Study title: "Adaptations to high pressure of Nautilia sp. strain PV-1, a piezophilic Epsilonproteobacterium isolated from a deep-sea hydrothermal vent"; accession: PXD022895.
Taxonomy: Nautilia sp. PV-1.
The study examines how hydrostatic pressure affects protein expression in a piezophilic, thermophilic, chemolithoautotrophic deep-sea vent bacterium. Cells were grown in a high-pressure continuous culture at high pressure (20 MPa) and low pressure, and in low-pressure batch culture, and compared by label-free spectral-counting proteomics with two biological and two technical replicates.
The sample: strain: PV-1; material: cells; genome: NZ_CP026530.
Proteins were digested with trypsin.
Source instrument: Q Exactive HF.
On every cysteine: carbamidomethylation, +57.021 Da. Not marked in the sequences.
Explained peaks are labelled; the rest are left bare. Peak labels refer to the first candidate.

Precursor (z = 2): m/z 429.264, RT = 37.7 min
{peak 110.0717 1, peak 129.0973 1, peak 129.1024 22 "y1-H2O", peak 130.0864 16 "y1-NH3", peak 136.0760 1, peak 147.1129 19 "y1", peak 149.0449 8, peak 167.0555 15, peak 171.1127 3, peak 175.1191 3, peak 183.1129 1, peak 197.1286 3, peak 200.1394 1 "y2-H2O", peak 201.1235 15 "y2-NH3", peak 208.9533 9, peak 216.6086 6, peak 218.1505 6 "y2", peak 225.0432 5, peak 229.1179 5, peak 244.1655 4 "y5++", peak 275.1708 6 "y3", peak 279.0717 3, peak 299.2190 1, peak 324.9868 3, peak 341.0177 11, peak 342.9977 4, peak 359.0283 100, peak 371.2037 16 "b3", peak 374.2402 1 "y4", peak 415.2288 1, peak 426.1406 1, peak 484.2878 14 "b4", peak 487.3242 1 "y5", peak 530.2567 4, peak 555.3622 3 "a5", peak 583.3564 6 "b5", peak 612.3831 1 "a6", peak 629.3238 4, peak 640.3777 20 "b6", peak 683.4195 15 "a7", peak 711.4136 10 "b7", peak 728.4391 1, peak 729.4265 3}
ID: RVDIVGAK (prob. 0.99)
Modified residues: none
Calculated monoisotopic mass: 856.5131 Da
Matched intensity: 47%
Cleavages seen: 5 of 7
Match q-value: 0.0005
Observed mass: 856.513 Da
Residues whose order the peaks leave open: R1-D3